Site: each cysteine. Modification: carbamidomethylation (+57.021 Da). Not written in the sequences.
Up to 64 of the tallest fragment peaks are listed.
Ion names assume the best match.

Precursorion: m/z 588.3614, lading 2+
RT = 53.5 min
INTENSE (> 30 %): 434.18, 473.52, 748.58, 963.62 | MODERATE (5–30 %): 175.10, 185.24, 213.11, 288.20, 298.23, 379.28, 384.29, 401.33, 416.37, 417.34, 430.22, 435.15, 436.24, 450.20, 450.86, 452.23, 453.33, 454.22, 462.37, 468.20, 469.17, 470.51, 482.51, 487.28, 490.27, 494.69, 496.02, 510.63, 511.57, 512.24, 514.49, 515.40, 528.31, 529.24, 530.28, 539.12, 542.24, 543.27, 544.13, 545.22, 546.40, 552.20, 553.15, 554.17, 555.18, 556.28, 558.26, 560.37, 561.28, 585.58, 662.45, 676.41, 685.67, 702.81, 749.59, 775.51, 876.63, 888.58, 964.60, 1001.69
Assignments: 175.10 [y1], 288.20 [y2], 401.33 [y3], 514.49 [y4], 585.58 [y5], 748.58 [y6], 876.63 [y7], 963.62 [y8], 482.51 [y8 2+], 539.12 [y9 2+], 213.11 [b2], 662.45 [b6], 775.51 [b7], 888.58 [b8], 1001.69 [b9], 384.29 [y3-NH3], 473.52 [y8-H2O 2+], 185.24 [a2], 749.59 [y6 isotope], 964.60 [y8 isotope]
Peptide: VLSQYALLIR [confident]
Modified residues: none | Formula: C55H94N14O14 | Monoisotopic mass: 1174.7074 Da | Organism: Trypanosoma cruzi | Order taken from the database: none

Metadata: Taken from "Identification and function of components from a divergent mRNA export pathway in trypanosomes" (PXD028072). The sample was taken from Trypanosoma cruzi Dm28c. Sample conditions: strain: Dm28c; genotype: wild type. Cleaved with trypsin. The spectra were recorded on LTQ Orbitrap XL ETD. Expect fragment mass errors of up to 0.5 m/z.